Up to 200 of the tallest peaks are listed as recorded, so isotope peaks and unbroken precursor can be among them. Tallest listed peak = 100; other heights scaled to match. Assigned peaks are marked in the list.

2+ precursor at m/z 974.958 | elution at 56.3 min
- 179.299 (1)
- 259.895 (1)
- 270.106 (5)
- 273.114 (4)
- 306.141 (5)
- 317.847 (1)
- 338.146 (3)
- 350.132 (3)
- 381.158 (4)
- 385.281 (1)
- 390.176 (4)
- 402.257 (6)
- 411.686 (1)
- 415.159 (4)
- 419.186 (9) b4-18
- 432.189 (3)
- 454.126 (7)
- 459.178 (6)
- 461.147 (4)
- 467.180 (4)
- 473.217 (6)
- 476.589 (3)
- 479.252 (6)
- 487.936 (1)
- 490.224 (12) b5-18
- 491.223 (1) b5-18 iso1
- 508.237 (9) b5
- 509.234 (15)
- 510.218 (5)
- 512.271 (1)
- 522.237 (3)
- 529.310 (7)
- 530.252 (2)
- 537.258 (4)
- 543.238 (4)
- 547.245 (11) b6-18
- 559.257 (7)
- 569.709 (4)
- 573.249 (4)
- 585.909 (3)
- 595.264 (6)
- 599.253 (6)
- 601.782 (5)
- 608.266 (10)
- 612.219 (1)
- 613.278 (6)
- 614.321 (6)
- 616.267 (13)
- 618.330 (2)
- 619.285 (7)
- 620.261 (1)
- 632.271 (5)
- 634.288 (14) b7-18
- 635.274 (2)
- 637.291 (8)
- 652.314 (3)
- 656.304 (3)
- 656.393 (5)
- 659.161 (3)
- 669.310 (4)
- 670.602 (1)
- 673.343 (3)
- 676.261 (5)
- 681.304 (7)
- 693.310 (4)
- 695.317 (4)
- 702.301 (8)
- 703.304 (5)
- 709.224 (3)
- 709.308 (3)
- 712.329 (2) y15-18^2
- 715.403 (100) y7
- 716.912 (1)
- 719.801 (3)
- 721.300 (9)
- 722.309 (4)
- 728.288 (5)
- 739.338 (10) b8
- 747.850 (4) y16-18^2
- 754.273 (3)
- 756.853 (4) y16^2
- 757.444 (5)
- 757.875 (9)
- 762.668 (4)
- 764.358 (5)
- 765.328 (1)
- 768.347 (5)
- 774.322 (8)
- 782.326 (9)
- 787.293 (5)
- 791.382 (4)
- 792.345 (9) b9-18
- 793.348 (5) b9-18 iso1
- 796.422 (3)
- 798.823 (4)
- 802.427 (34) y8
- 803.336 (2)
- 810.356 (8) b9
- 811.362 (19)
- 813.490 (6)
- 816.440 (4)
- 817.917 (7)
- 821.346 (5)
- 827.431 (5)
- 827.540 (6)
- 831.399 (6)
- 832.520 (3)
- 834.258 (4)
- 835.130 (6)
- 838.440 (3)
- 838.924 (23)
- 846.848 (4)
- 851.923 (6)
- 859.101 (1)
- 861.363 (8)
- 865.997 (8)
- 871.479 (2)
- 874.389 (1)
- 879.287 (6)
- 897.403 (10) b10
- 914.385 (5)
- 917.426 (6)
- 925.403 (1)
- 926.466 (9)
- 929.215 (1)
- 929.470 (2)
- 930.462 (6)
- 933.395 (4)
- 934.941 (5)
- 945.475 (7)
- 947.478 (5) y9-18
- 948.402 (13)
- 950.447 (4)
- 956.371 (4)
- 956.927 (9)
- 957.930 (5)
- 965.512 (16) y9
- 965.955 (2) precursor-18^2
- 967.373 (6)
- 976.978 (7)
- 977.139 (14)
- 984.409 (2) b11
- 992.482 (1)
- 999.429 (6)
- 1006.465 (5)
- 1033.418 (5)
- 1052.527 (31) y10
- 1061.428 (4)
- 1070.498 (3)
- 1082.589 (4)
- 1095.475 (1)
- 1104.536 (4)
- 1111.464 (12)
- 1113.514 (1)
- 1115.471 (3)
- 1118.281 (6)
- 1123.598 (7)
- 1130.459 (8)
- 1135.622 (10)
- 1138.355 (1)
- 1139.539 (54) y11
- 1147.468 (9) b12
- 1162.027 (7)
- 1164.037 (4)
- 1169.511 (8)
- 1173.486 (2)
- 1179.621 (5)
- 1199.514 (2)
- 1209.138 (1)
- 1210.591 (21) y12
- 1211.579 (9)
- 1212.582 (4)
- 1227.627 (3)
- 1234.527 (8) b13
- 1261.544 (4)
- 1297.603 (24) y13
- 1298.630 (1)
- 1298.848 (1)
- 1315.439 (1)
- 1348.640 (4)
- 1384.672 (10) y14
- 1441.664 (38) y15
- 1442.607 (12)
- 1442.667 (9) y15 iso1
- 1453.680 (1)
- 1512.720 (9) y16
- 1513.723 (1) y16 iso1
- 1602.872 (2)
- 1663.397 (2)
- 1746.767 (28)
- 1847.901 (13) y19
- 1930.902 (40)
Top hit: TTSFAGSSASSYSPSEAALK 99%
Modified residues: none
Elemental formula: C83H129N21O33
Calculated monoisotopic mass: 1947.9062 Da
Share of listed intensity explained: 38%
Source protein: Mucin-20 (MUC20, Q8N307)
Residues: 563-582
Species: Homo sapiens
Neutral mass: 1947.901 Da
Order not shown by the fragments: T2-F4, P14-K20

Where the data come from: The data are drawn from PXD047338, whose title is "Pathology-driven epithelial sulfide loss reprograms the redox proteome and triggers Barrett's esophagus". Taxonomy: Homo sapiens. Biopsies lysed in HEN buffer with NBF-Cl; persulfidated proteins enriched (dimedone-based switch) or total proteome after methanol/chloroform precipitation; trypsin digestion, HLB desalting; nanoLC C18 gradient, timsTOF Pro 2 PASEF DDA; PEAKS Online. Sample conditions: material: esophageal biopsy. The protease used was trypsin. What were the spectra measured on? timsTOF Pro 2.